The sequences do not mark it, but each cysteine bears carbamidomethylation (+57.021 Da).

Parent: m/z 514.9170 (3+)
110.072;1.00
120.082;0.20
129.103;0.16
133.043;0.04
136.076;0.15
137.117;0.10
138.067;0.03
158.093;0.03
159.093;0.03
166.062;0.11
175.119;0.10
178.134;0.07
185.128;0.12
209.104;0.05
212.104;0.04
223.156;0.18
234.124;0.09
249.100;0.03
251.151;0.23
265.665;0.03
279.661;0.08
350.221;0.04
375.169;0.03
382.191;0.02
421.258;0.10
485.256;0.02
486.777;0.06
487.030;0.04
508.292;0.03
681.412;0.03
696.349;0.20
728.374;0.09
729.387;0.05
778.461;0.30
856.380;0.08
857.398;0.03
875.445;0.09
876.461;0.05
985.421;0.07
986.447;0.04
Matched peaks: 175.12 y1 +R, 485.26 y3 +YF, 696.35 y5 +PN, 856.38 y6 +C, 985.42 y7 +E, 251.15 b2 +HL, 350.22 b3 +V, 421.26 b4 +A, 279.66 b5^2+ +H, 158.09 y1-17, 223.16 a2, 209.10 internal-AH, 212.10 internal-PN, 375.17 internal-PNY, 110.07 H immonium, 120.08 F immonium, 133.04 C(cam) immonium, 136.08 Y immonium
Top candidate: HLVAHECPNYFR
Estimated probability: 99%
Modified residues: only the fixed ones
Error: +6.1 ppm
Bond coverage: 8 of 11
From protein: Aflatoxin B1 aldehyde reductase member 2 (AKR7A2, O43488)
Protein positions: 348-359
Taxon: Homo sapiens
Observed mass: 1541.729 Da
Order taken from the database: H1-L2, P8-N9, Y10-F11

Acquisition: The sample was taken from Homo sapiens. Conditions of this sample: material: cultured colon cancer cells; method: Q Exactive LC-MS/MS. The peptide ions were fragmented by HCD.